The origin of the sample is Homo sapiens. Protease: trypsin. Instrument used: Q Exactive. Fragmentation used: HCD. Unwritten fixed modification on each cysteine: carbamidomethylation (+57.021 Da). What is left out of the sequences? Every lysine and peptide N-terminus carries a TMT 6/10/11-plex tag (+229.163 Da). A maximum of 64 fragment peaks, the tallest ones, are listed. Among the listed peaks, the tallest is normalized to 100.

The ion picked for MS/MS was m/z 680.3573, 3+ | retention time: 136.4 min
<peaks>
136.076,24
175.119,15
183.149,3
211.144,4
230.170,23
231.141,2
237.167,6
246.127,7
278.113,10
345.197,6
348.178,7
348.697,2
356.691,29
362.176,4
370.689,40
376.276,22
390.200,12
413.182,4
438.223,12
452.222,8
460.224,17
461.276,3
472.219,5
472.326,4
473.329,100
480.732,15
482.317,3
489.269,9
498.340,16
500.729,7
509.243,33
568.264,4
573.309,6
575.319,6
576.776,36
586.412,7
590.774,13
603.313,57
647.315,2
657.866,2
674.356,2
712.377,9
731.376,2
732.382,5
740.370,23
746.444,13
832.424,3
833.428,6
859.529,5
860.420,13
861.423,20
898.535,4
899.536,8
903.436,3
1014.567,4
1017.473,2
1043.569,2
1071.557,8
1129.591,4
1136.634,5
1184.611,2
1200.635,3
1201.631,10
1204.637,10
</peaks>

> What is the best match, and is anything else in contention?
CVNHYGGYLCLPK, confident

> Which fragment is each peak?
{"immonium Y": 136.076, "LP-CO internal": 183.149, "LP internal": 211.144, "intact tag": 230.170, "y2 2+": 237.167, "YGG internal": 278.113, "b4-NH3 2+": 362.176, "b4 2+": 370.689, "y1": 376.276, "b1": 390.200, "b5 2+": 452.222, "a2": 461.276, "b6-NH3 2+": 472.219, "y2": 473.329, "b6 2+": 480.732, "b2": 489.269, "b7-NH3 2+": 500.729, "b7 2+": 509.243, "a3": 575.319, "y3": 586.412, "b8 2+": 590.774, "b3": 603.313, "b9 2+": 647.315, "precursor-H2O 3+": 674.356, "a4": 712.377, "b4": 740.370, "y4": 746.444, "y5": 859.529, "b5": 903.436, "b7": 1017.473, "y8": 1136.634}
Probably co-isolated: DDITGEPLIR [z=2] - y1 175.119, b2 460.224, y4 498.340, b3 573.309, b5 731.376, b6 860.420, y8 898.535